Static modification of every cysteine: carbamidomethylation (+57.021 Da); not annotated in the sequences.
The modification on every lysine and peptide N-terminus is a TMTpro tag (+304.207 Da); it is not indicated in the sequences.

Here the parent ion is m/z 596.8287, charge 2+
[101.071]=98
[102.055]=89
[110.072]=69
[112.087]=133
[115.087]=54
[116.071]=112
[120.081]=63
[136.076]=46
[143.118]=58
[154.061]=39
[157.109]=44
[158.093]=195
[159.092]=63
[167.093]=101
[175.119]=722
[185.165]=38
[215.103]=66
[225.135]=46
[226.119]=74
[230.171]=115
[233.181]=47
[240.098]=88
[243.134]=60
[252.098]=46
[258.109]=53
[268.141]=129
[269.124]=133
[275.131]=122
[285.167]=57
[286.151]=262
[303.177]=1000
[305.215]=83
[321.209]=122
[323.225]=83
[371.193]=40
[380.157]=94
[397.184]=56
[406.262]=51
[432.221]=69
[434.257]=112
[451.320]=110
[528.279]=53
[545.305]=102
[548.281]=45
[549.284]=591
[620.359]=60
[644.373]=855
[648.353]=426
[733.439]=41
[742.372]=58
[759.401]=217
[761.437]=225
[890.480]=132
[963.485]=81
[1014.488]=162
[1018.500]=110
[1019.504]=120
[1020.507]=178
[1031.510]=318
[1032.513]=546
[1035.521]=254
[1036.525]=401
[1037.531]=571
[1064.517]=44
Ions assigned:
ion	m/z
y1	175.12
y2	303.18
y3	432.22
y4	545.31
y5	644.37
y6	759.40
b1	434.26
b2	549.28
b3	648.35
b4	761.44
b5	890.48
y1-H2O	157.11
y1-NH3	158.09
y2-H2O	285.17
y2-NH3	286.15
y4-NH3	528.28
y6-NH3	742.37
a1	406.26
a3	620.36
a4	733.44
int DV	215.10
int EQ-H2O	240.10
int LE	243.13
int EQ	258.11
int LEQ	371.19
Imm-Q	101.07
Imm-E	102.06
Imm-R-NH3	112.09
whole tag	305.22
Best candidate: EDVLEQR - 99%
Molecular formula: C44[13C]7H86N12[15N]2O18
Calculated mass: 1191.6420 Da
Share of listed intensity explained: 56%
Taxon: Homo sapiens
Residues the ladder does not order: none

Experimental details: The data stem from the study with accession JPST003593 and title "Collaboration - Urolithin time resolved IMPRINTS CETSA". The sample was prepared from Homo sapiens. Time-resolved IMPRINTS-CETSA was used to profile changes in protein thermal stability and abundance in HEK293 cells treated with urolithin. Cells from three biological replicates treated with DMSO or urolithin for 30 min, 2 h, 6 h and 12 h were heated and multiplexed with TMT16 labels, and each multiplex was fractionated before LC-MS. Sample conditions: strain: HEK293; material: cells; fraction: 18. Proteins were proteolysed with trypsin. The spectra come from Q Exactive, and fragmentation was by HCD.